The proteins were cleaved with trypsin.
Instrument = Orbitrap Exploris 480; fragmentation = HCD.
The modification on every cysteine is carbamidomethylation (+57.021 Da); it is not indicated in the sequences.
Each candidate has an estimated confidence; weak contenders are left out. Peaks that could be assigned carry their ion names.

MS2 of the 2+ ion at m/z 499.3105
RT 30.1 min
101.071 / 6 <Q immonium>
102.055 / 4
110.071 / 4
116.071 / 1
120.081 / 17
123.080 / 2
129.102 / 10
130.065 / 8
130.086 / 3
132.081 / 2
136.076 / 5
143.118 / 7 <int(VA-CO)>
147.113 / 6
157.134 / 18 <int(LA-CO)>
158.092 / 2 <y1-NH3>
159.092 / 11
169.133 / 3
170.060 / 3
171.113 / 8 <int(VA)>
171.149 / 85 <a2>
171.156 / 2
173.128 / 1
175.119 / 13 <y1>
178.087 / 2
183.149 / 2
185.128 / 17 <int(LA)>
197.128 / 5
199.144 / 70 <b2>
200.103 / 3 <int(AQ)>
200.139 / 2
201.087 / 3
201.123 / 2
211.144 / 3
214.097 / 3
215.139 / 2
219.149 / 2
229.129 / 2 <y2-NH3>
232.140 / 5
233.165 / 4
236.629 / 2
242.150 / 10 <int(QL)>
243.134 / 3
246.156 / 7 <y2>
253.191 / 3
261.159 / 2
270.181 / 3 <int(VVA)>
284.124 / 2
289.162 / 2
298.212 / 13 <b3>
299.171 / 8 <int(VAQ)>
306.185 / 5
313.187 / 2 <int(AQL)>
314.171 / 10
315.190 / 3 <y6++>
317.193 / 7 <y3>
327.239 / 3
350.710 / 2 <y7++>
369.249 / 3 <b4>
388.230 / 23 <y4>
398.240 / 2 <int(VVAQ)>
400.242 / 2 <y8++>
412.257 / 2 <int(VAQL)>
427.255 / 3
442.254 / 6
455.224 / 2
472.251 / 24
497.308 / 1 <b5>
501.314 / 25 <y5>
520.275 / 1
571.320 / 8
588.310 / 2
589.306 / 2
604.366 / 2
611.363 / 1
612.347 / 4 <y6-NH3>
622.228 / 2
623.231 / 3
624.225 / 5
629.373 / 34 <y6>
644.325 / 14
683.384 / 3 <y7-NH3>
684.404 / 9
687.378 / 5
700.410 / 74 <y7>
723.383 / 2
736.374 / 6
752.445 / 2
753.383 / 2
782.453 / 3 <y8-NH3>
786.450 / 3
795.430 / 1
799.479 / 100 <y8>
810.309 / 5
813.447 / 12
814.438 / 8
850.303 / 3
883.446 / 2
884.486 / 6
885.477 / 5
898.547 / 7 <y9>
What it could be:
  VVVAQLAAAR (secure, 99%)
Modified residues: none; Molecular formula: C44H80N14O12; Theoretical neutral mass: 996.6080 Da; Explained intensity: 66%; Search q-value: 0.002; Neutral mass: 996.606 Da; Stretches of unproven order: none